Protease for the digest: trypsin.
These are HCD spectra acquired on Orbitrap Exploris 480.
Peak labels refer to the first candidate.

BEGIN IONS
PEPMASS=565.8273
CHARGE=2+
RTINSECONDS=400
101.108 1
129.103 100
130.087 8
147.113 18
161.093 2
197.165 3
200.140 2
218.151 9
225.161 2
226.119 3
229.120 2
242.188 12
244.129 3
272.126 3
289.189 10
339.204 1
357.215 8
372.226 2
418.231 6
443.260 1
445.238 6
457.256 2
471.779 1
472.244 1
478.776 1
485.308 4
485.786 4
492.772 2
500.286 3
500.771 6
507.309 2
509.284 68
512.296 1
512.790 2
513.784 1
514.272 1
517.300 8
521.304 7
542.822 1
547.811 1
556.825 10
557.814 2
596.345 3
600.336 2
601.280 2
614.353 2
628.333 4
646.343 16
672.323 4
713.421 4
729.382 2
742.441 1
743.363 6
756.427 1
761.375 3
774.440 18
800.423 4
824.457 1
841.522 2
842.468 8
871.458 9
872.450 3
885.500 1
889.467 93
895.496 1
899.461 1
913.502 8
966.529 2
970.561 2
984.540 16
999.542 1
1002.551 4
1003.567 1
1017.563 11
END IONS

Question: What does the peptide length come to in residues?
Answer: Peptide length = 10 residues.

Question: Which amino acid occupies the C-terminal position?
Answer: It is lysine (K).

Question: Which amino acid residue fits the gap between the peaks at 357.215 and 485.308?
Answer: A gap of 128.093 fits lysine (K), residue mass 128.095.

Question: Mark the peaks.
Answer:
mz,ion
147.113,y1
218.151,y2
289.189,y3
418.231,y4
517.300,y5
646.343,y6
774.440,y7
889.467,y8
445.238,y8^2
1017.563,y9
509.284,y9^2
242.188,b2
357.215,b3
485.308,b4
614.353,b5
713.421,b6
842.468,b7
913.502,b8
457.256,b8^2
984.540,b9
492.772,b9^2
129.103,y1-H2O
130.087,y1-NH3
200.140,y2-H2O
628.333,y6-H2O
756.427,y7-H2O
871.458,y8-H2O
999.542,y9-H2O
500.771,y9-NH3^2
225.161,b2-NH3
339.204,b3-H2O
596.345,b5-H2O
824.457,b7-H2O
895.496,b8-H2O
966.529,b9-H2O
556.825,p-H2O^2
229.120,internal EV
244.129,internal KD
272.126,internal EAA
372.226,internal KDK
472.244,internal DKEV
101.108,imm. K

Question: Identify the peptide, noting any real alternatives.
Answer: IKDKEVEAAK, probability 99%

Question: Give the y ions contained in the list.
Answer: y1, y2, y3, y4, y5, y6, y7, y8 and y9.

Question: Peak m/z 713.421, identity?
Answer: At m/z 713.421 the ion is b6, which denotes the first 6 residues (IKDKEV), charge 1+.

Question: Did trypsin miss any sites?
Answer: 2 skipped, after K2 and K4.